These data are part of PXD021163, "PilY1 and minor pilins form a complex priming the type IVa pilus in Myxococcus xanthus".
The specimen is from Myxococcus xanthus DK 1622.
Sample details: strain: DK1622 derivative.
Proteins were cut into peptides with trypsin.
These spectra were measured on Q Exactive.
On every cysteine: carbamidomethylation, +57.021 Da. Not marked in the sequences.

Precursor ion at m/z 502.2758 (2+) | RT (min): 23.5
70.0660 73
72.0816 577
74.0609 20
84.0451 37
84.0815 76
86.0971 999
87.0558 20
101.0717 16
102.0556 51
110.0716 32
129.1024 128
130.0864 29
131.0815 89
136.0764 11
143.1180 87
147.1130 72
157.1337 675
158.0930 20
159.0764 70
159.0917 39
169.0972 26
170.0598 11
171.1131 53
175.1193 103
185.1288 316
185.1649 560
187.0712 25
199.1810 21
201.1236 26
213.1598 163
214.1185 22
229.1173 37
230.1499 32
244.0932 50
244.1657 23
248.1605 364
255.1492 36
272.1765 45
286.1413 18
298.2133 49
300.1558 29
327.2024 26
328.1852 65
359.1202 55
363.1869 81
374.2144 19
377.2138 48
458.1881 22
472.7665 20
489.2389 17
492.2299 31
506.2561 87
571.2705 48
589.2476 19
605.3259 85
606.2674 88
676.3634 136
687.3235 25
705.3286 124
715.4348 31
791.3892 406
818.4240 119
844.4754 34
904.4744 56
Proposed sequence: VLDAVETTR
Estimated confidence: firm, 99%
Mods: none; Calculated mass: 1002.5346 Da; Precursor mass error: +2.5 ppm; Protein: Nucleoside triphosphate pyrophosphatase (MXAN_1986, Q1DAV2); Protein positions: 115-123; Taxon: Myxococcus xanthus; Order taken from the database: none
Peak assignments:
72.08: Imm-V
74.06: Imm-T
84.05: Imm-E-H2O
86.10: Imm-L/I
102.06: Imm-E
143.12: internal-AV-CO
158.09: y1-NH3
159.08: internal-DA-CO
171.11: internal-AV
175.12: y1
185.16: a2
187.07: internal-DA
201.12: internal-LD-CO
213.16: b2
229.12: internal-LD
286.14: internal-DAV
300.16: internal-LDA
328.19: b3
377.21: y3
506.26: y4
605.33: y5
676.36: y6
791.39: y7
904.47: y8